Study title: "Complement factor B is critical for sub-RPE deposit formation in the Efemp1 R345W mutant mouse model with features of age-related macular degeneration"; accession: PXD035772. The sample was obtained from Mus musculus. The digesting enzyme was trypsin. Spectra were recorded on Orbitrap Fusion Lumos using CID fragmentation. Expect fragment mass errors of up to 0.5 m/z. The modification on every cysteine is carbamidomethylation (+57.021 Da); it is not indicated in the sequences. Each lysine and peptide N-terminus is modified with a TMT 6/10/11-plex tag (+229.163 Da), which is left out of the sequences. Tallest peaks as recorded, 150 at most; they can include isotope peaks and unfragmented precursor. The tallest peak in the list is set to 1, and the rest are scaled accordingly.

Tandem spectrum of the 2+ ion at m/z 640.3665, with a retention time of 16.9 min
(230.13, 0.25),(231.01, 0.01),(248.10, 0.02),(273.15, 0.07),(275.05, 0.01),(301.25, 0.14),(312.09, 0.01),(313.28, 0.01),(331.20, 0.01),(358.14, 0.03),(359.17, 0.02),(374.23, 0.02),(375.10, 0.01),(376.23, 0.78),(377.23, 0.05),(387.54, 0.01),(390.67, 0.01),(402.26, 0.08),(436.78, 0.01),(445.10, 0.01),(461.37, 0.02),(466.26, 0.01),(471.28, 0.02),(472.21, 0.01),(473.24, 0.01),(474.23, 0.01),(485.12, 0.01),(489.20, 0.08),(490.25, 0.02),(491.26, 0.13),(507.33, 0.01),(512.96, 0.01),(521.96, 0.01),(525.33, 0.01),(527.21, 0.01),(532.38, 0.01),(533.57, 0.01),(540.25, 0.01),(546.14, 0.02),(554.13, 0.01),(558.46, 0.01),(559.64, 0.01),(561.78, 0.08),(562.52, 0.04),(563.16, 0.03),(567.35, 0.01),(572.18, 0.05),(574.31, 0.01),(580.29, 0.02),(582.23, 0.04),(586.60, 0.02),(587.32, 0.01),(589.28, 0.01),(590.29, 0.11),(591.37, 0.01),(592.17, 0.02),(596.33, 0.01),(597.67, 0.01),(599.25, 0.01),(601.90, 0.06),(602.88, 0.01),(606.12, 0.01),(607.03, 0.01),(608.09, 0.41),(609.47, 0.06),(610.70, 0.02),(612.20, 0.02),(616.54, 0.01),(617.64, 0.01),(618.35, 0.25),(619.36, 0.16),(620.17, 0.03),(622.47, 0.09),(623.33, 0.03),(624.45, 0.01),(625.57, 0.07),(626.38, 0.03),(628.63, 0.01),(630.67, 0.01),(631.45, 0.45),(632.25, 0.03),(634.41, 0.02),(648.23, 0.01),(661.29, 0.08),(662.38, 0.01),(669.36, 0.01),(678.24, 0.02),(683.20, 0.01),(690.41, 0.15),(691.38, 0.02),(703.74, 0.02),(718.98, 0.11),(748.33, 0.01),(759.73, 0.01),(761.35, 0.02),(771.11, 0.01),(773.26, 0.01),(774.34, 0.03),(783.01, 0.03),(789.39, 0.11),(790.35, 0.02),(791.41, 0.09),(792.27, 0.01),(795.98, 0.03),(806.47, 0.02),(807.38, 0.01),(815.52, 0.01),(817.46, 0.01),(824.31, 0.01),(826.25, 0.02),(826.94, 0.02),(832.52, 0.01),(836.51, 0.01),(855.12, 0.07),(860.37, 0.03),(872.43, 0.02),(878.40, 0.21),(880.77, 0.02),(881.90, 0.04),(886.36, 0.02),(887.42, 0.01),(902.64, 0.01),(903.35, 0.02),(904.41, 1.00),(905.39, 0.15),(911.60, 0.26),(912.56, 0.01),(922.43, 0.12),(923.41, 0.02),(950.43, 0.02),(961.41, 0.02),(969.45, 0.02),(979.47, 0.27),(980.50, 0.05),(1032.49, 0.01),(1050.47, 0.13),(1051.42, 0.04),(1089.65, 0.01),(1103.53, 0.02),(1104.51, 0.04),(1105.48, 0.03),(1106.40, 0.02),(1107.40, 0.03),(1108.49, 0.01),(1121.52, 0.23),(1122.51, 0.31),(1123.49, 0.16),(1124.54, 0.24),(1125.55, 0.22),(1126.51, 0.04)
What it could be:
1. ATSTAQDK (near certain)
PTMs: only the fixed ones; Elemental formula: C48[13C]8H96N12[15N]2O19; Mass error: -0.1 ppm; Protein: Vasorin (Vasn, Q9CZT5); Residues: 605-612; Organism: Mus musculus; Observed mass: 1278.718 Da
Explained peaks: 273.15 -> a1, 301.25 -> b1, 358.14 -> y1-H2O, 376.23 -> y1, 377.23 -> y1+i, 402.26 -> b2, 461.37 -> a3, 489.20 -> b3, 490.25 -> b3+i, 491.26 -> y2, 572.18 -> b4-H2O, 590.29 -> b4, 591.37 -> b4+i, 619.36 -> y3, 620.17 -> y3+i, 631.45 -> precursor-H2O^2, 661.29 -> b5, 662.38 -> b5+i, 690.41 -> y4, 691.38 -> y4+i, 774.34 -> y5-NH3, 789.39 -> b6, 790.35 -> b6+i, 791.41 -> y5, 792.27 -> y5+i, 860.37 -> y6-H2O, 878.40 -> y6, 886.36 -> b7-H2O, 904.41 -> b7, 905.39 -> b7+i, 979.47 -> y7, 980.50 -> y7+i